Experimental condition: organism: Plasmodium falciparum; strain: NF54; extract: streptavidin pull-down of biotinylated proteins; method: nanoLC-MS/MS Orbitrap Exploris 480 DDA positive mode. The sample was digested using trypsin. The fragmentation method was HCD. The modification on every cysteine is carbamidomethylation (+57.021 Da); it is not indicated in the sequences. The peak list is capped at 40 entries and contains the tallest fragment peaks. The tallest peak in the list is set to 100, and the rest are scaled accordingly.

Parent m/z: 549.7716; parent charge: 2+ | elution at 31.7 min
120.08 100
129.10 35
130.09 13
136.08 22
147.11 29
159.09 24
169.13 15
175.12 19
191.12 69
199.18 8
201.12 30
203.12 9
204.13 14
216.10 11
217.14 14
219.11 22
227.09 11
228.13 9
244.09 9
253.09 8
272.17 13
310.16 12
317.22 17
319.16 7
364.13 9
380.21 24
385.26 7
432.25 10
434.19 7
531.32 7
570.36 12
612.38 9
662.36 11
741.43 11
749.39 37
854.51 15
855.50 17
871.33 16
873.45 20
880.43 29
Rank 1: AFMSMVDGIK, 0.99
Elemental formula: C48H79N11O14S2 | Calculated mass: 1097.5249 Da | Precursor error: +3.4 ppm | Cleavages seen: 7 of 9 | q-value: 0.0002 | Observed mass: 1097.529 Da
Labelled peaks:
147.11,y1+
317.22,y3+
432.25,y4+
531.32,y5+
662.36,y6+
749.39,y7+
880.43,y8+
219.11,b2+
129.10,y1-H2O+
130.09,y1-NH3+
191.12,a2+
120.08,imm(F)
Looks chimeric with: NELENLIPR/2 at m/z 549.30, with y1+ 175.12, b2+ 244.09, y2+ 272.17, y3+ 385.26, y5+ 612.38, y6+ 741.43, y7+ 854.51